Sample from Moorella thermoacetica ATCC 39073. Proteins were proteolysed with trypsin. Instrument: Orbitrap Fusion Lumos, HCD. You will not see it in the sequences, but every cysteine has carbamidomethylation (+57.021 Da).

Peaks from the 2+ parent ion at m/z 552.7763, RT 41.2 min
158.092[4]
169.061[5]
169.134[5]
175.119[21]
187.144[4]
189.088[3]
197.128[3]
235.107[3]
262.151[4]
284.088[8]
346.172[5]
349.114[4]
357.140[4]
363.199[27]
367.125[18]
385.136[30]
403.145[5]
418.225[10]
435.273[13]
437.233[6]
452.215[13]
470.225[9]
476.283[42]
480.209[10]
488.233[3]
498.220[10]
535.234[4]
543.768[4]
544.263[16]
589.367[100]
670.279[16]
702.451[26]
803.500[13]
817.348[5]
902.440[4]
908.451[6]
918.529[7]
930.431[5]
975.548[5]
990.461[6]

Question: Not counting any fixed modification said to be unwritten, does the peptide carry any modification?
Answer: No, there is none to report.

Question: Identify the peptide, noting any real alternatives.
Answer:
1. PGDREDFLR | very high, 98%

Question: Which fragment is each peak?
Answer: 158.092 is y1-NH3 | 175.119 is y1 | 418.225 is y6++ | 435.273 is y3 | 543.768 is p-H2O++ | 544.263 is p-NH3++ | 670.279 is b6 | 817.348 is b7 | 902.440 is a8 | 930.431 is b8 | 990.461 is y8-NH3

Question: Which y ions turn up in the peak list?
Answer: y1, y3 and y6.